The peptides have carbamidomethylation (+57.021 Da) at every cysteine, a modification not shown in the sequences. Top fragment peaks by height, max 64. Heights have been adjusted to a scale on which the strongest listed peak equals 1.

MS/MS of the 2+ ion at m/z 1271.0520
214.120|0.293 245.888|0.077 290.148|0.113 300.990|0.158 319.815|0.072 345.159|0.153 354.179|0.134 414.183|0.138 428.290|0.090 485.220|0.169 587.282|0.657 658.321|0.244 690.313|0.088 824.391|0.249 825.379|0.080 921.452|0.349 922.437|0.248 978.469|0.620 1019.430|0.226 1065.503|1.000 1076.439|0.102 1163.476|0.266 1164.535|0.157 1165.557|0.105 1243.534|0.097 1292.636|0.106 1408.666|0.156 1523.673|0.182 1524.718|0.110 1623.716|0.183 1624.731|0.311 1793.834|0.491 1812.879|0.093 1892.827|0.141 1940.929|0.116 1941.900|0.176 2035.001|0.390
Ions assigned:
mz,ion
214.120,b2
290.148,y2
345.159,b3
414.183,b4-H2O
485.220,b5-H2O
587.282,y5
658.321,y6
824.391,y8-H3PO4
921.452,b9
978.469,y10-H3PO4
1019.430,y9
1065.503,y11-H3PO4
1076.439,y10
1163.476,y11
1292.636,y13-H3PO4
1623.716,y16-H3PO4
1624.731,y16-H3PO4 isotope
1793.834,y18-H3PO4
1940.929,y19-H3PO4
Leading candidate: NVMSAFGLTDDQVSGPPS(ph)APAEDR (0.99)
PTMs: phosphorylation on S18
Formula: C103H162N29O42PS
Monoisotopic mass: 2540.0890 Da
Precursor error: +0.2 ppm
Share of listed intensity explained: 69%
Cleavages seen: 9 of 23
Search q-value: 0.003
Observed mass: 2540.089 Da
Order not fixed by the main ion series: N1-V2, S4-T9, D10-V13, P16-S18, P20-E22, D23-R24

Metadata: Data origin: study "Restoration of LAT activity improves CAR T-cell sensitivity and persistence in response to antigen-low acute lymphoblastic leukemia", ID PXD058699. Organism of origin: Homo sapiens. Enzymatic digestion was performed using trypsin. Data acquired on Q Exactive HF-X. Charge deconvolution was applied to those fragments whose charge was readable.